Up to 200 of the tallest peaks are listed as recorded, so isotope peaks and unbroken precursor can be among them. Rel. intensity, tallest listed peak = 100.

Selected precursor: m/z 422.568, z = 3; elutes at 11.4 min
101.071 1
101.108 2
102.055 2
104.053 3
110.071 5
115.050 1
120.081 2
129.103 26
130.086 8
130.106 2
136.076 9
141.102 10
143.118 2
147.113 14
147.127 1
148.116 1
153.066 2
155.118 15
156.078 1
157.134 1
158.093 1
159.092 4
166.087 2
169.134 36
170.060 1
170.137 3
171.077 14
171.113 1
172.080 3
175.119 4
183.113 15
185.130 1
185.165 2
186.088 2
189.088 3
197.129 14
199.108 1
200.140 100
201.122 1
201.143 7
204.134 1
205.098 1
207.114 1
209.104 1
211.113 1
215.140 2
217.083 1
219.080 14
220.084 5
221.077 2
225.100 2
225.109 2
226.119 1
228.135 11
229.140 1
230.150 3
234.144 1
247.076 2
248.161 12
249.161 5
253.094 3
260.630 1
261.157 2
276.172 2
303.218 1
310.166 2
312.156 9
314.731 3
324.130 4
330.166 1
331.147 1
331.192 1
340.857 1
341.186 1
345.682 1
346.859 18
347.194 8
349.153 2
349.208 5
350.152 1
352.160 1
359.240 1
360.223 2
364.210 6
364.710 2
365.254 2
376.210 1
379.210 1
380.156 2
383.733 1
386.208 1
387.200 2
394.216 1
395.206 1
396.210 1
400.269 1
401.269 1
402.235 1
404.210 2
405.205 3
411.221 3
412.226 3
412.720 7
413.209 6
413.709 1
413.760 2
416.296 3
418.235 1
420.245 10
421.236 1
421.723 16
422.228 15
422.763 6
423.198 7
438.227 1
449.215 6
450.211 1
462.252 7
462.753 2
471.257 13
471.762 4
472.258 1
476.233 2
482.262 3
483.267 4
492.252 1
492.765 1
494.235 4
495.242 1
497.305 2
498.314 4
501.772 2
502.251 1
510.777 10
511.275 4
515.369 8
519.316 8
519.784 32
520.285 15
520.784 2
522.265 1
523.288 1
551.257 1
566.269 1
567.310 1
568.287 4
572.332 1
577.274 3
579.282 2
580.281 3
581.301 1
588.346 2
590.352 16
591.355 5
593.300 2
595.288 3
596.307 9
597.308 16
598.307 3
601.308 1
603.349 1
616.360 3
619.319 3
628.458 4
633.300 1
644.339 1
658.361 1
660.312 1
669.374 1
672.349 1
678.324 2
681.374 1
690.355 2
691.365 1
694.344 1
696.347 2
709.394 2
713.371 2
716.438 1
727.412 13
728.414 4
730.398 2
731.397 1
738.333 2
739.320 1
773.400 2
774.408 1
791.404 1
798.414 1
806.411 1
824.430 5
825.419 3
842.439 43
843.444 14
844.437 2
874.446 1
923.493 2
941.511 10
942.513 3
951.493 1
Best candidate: NIPVN(+0.98)HAVATTK, 99%
Modified residues: deamidation on N5 | Molecular formula: C55H92N16O18 | Calculated monoisotopic mass: 1264.6776 Da | Bonds covered: 10 of 11 | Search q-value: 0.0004 | Protein match: Methyl-coenzyme M reductase subunit beta (mcrB, Q6LWZ9) | Residues: 194-205 | Order not fixed by the main ion series: N1-I2
Peak annotations:
| m/z | ion |
|---|---|
| 101.108 | Imm-K |
| 110.071 | Imm-H |
| 129.103 | y1-H2O |
| 130.086 | y1-NH3 |
| 130.106 | y1-H2O iso1 |
| 143.118 | internal AV-CO |
| 147.113 | y1 |
| 148.116 | y1 iso1 |
| 169.134 | internal PV-CO |
| 170.137 | internal PV-CO iso1 |
| 171.113 | internal AV |
| 197.129 | internal PV |
| 200.140 | a2 |
| 201.143 | a2 iso1 |
| 209.104 | internal HA |
| 225.100 | internal N(+0.98)H-CO |
| 228.135 | b2 |
| 229.140 | b2 iso1 |
| 230.150 | y2-H2O |
| 248.161 | y2 |
| 253.094 | internal N(+0.98)H |
| 312.156 | internal PVN(+0.98) |
| 324.130 | internal N(+0.98)HA |
| 330.166 | b6-NH3++ |
| 346.859 | y10+++ |
| 347.194 | y10+++ iso1 |
| 349.208 | y3 |
| 352.160 | internal VN(+0.98)H |
| 364.210 | y7++ |
| 364.710 | y7++ iso1 |
| 379.210 | internal HAVA |
| 402.235 | y4-H2O |
| 412.720 | y8-H2O++ |
| 413.209 | y8-NH3++ |
| 413.709 | y8-NH3++ iso1 |
| 420.245 | y4 |
| 423.198 | internal VN(+0.98)HA |
| 449.215 | internal PVN(+0.98)H |
| 462.252 | y9-H2O++ |
| 462.753 | y9-H2O++ iso1 |
| 471.257 | y9++ |
| 471.762 | y9++ iso1 |
| 510.777 | y10-H2O++ |
| 511.275 | y10-H2O++ iso1 |
| 519.316 | y5 |
| 519.784 | y10++ |
| 520.285 | y10++ iso1 |
| 520.784 | y10++ iso2 |
| 590.352 | y6 |
| 591.355 | y6 iso1 |
| 619.319 | internal PVN(+0.98)HAV |
| 727.412 | y7 |
| 728.414 | y7 iso1 |
| 824.430 | y8-H2O |
| 825.419 | y8-NH3 |
| 842.439 | y8 |
| 843.444 | y8 iso1 |
| 923.493 | y9-H2O |
| 941.511 | y9 |
| 942.513 | y9 iso1 |

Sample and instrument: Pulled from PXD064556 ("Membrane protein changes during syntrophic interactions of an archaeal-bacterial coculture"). The study's record names Nitratidesulfovibrio vulgaris str. Hildenborough and Methanococcus maripaludis S2. Conditions of this sample: treatment: monoculture; material: whole cells; medium: CCMA medium, anaerobic, 37 °C; time: stationary phase. Proteolysis was carried out with trypsin. For these measurements the instrument was Orbitrap Exploris 480 and fragmentation was done by HCD.